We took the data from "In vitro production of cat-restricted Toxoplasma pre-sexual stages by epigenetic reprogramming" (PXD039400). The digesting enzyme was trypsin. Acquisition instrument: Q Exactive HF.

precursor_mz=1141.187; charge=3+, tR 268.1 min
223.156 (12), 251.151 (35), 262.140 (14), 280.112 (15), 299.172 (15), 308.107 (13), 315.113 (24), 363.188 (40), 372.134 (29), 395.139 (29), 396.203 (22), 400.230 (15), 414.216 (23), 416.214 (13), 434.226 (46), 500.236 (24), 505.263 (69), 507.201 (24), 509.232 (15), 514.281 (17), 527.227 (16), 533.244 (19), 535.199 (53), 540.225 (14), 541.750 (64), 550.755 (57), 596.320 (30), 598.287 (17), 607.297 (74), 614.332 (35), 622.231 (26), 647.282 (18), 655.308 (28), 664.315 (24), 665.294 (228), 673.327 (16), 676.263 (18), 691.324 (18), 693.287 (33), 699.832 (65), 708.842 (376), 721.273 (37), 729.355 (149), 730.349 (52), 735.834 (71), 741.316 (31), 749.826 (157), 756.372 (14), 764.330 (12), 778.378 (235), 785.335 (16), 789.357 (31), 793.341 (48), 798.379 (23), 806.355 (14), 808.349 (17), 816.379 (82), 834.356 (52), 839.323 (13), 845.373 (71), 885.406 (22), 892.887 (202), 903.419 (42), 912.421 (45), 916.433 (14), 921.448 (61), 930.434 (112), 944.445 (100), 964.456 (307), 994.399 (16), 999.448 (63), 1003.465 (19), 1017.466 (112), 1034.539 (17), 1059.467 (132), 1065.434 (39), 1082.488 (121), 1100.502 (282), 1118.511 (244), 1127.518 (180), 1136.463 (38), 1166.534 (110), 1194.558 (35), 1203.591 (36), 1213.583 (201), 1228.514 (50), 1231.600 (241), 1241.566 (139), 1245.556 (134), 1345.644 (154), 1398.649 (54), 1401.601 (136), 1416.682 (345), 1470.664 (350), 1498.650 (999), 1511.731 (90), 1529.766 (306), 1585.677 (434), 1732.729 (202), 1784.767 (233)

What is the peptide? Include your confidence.
HLYSLDSNSTINALC(cam)FSPC(cam)NYWLC(cam)AATDK
Confidence: almost certain, 99%
Other contenders: n/a

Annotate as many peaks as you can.
223.156 a2
251.151 b2
262.140 y2
280.112 internal-C(cam)F-CO
299.172 internal-INA
308.107 internal-C(cam)F
363.188 y3
372.134 internal-PC(cam)N
395.139 internal-C(cam)FS
396.203 b3-H2O
414.216 b3
416.214 y4-H2O
434.226 y4
500.236 b9-H2O++
505.263 y5
509.232 b9++
535.199 internal-PC(cam)NY
550.755 b10-H2O++
596.320 b5-H2O
607.297 b11-H2O++
614.332 b5
647.282 y6-H2O
664.315 b12-H2O++
665.294 y6
673.327 b12++
699.832 b13-H2O++
708.842 b13++
721.273 internal-PC(cam)NYW
729.355 b6
741.316 y12-NH3++
749.826 y12++
756.372 b14-H2O++
778.378 y7
793.341 y13++
798.379 b7-H2O
912.421 b8-H2O
930.434 b8
964.456 y8
999.448 b9-H2O
1017.466 b9
1082.488 b19-NH3++
1100.502 b10-H2O
1118.511 b10
1127.518 y9
1213.583 b11-H2O
1231.600 b11
1241.566 y10
1345.644 b12
1401.601 y11
1416.682 b13
1498.650 y12
1529.766 b14
1585.677 y13

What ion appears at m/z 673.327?
The ion b12++ gives the peak at m/z 673.327; it corresponds to the first 12 residues (HLYSLDSNSTIN), charge 2+.